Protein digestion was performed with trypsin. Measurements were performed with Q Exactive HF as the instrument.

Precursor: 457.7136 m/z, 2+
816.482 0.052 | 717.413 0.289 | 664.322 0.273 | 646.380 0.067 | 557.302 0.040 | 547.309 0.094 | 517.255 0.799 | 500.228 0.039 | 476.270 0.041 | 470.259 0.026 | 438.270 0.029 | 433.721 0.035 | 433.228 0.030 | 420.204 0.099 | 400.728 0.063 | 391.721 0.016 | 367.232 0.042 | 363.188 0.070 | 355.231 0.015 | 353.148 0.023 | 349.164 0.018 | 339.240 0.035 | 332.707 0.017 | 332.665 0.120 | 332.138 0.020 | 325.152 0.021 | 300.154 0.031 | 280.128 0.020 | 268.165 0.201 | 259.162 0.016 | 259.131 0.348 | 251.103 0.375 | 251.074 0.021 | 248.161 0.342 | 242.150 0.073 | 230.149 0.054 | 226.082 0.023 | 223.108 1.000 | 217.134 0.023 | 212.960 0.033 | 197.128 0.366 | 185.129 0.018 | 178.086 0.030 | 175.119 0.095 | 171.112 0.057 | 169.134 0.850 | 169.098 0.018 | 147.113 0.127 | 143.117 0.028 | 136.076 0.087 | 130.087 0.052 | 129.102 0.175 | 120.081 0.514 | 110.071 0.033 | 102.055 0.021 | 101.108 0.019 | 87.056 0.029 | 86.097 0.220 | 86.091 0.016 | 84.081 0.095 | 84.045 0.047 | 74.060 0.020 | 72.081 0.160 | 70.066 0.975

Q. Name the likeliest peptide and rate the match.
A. SYFPAC(+71.04)R, 0.98

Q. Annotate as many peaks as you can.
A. a2 223.108; P immonium 70.066; y4 517.255; F immonium 120.081; b2 251.103; y4^2 259.131; y5 664.322; y5^2 332.665; y3 420.204; y1 175.119; Y immonium 136.076; y4-NH3 500.228; y2-NH3 332.138; y2 349.164; PA internal 169.098

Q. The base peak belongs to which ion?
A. m/z 223.108: a2, the first 2 residues (SY), charge 1+, minus CO.

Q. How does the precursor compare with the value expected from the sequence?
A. Theoretical m/z = 457.7131, thus error = +1.1 ppm.

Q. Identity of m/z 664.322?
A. m/z: 664.322 | Ion: y5 | Description: the last 5 residues (FPACR), charge 1+

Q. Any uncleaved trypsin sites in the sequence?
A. No site was missed.